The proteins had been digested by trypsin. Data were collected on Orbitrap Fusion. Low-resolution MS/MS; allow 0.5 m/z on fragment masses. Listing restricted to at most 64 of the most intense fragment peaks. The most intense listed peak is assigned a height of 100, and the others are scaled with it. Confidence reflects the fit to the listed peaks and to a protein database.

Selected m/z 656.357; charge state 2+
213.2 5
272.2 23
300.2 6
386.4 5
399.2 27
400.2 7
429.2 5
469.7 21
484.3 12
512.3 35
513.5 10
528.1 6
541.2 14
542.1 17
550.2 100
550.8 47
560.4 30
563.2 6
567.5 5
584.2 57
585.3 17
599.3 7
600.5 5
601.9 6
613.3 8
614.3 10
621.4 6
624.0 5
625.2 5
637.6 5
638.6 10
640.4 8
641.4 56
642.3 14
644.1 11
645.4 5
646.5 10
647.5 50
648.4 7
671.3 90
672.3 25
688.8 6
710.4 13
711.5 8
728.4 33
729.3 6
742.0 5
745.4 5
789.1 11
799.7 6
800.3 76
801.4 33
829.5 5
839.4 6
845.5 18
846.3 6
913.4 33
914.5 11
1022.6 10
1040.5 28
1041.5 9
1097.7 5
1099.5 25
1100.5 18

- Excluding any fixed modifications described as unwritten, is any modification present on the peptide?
  None.

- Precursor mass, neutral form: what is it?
  Using (m/z − 1.00728) × 2, the mass is 1310.699 Da.

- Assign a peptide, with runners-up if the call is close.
  1. IVWLESPTNPR, 0.99

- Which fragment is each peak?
  * 272.2 = y2
* 584.2 = y5
* 671.3 = y6
* 800.3 = y7
* 913.4 = y8
* 1099.5 = y9
* 550.2 = y9(2+)
* 213.2 = b2
* 399.2 = b3
* 512.3 = b4
* 641.4 = b5
* 728.4 = b6
* 1040.5 = b9
* 541.2 = y9-H2O(2+)
* 710.4 = b6-H2O
* 1022.6 = b9-H2O
* 484.3 = a4
* 613.3 = a5
* 647.5 = precursor-H2O(2+)
* 400.2 = b3+i
* 513.5 = b4+i
* 585.3 = y5+i
* 642.3 = b5+i
* 672.3 = y6+i
* 729.3 = b6+i
* 801.4 = y7+i
* 914.5 = y8+i
* 1041.5 = b9+i
* 1100.5 = y9+i